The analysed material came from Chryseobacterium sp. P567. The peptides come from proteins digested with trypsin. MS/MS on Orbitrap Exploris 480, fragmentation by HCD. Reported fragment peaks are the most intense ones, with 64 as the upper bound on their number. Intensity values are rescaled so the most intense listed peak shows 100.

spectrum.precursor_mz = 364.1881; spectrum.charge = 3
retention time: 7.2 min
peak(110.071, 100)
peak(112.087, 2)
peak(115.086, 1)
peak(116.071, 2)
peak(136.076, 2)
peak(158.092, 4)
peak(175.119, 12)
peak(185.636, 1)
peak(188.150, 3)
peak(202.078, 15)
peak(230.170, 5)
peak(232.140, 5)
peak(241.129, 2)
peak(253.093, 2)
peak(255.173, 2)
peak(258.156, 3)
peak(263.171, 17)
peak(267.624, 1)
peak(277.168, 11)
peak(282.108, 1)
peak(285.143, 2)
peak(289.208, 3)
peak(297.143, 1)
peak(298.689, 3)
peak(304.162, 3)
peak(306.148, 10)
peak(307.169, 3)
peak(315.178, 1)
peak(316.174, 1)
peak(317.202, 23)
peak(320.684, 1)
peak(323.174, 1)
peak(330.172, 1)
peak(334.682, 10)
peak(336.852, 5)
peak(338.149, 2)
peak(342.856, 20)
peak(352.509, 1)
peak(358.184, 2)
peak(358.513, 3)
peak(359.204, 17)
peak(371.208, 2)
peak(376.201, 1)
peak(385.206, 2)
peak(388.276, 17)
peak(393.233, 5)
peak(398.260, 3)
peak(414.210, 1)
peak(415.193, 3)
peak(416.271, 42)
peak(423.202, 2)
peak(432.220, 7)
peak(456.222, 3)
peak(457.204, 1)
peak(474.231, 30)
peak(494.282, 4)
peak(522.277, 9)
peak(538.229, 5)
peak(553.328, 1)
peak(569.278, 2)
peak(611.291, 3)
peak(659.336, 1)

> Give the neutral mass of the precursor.
Computed: 1089.542 Da. Method: (m/z − 1.00728) × 3.

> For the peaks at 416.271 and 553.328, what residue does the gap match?
The match is histidine (H): gap 137.057, residue mass 137.059.

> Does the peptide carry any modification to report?
Yes, as follows: a TMT 6/10/11-plex tag on the N-terminus and oxidation on M6.

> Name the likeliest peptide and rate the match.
{"[+229.1629]-SVHDTM[+15.9949]R": 0.98}

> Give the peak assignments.
110.071 Imm-H; 416.271 b2; 474.231 y4-CH4SO; 317.202 b1; 342.856 p-CH4SO^3; 388.276 a2; 359.204 y3-CH4SO; 175.119 y1; 277.168 b3^2; 334.682 b4^2; 306.148 y5-CH4SO^2; 230.170 whole tag; 538.229 y4; 158.092 y1-NH3; 358.513 p-NH3^3; 258.156 y2-CH4SO; 289.208 a1; 611.291 y5-CH4SO; 398.260 b2-H2O; 112.087 Imm-R-NH3; 423.202 y3; 358.184 p-H2O^3; 253.093 internal-HD; 385.206 b5^2; 338.149 y5^2; 553.328 b3; 376.201 b5-H2O^2